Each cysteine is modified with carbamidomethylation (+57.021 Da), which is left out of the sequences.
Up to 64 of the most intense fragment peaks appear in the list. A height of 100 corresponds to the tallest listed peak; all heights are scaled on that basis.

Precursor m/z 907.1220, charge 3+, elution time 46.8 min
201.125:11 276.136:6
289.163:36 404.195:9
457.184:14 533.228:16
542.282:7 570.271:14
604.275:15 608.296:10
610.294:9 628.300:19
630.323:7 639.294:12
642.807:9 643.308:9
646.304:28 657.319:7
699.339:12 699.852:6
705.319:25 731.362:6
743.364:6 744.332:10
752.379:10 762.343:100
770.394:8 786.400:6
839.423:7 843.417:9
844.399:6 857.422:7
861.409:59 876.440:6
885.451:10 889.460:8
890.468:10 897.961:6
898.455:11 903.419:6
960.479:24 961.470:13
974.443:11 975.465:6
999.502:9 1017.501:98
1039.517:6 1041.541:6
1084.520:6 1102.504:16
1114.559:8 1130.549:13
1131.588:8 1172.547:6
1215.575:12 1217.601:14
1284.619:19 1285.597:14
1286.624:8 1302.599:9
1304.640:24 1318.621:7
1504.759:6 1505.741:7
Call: ALSGSTEPCAQLSISSIGVVGTAEDNR
How sure: 0.99
PTMs: only the fixed ones | Molecular formula: C111H187N33O44S | Theoretical neutral mass: 2718.3130 Da | Mass error: +11.4 ppm | Share of listed intensity explained: 67% | Bond coverage: 17 of 26 | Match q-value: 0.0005 | Neutral mass: 2718.344 Da | Order not shown by the fragments: A1-E7, C9-A10, S16-I17, N26-R27
Ions assigned:
int. LS: 201.13
y2: 289.16
y3: 404.20
y4: 533.23
int. PCAQL: 570.27
y5: 604.28
b7-H2O: 628.30
b7: 646.30
y6: 705.32
b8: 743.36
y7-H2O: 744.33
y7: 762.34
y8-NH3: 844.40
y8: 861.41
y9: 960.48
b10: 974.44
y10-H2O: 999.50
y10: 1017.50
b11: 1102.50
b12: 1215.58
y12: 1217.60
b13-H2O: 1284.62
b13-NH3: 1285.60
y13-H2O: 1286.62
b13: 1302.60
y13: 1304.64
y15: 1504.76

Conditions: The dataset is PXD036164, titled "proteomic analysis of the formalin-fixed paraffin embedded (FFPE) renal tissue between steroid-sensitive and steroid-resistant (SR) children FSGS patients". Taxon: Homo sapiens. FFPE sections deparaffinized (xylene, ethanol series), lysed/reduced/alkylated at 99°C, trypsin digested, C18 desalted; EASY-nLC 1200 C18 75 min gradient on Q Exactive HF-X, DDA, HCD. The sample: material: kidney biopsy, formalin-fixed paraffin-embedded; clinical group: focal segmental glomerulosclerosis (children). Peptides were generated by digestion with trypsin. The fragments were produced by HCD.